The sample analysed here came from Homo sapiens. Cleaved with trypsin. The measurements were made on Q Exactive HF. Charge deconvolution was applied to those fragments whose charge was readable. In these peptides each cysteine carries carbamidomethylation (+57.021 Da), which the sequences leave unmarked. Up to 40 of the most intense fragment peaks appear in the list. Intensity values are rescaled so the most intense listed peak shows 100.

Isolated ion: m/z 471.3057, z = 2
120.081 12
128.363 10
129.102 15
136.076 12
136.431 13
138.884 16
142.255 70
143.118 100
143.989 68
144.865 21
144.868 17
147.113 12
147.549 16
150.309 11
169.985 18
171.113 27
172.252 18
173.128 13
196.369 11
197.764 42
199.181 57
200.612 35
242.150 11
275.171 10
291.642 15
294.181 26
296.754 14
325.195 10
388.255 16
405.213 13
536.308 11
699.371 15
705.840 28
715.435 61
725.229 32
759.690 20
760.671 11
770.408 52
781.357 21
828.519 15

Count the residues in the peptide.
8 residues long.

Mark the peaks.
147.113 y1+ +K; 275.171 y2+ +Q; 388.255 y3+ +L; 715.435 y6+ +DLV; 828.519 y7+ +I; 129.102 y1-H2O+; 199.181 a2+

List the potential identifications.
IIDLVLQK
Chance of being right: 98%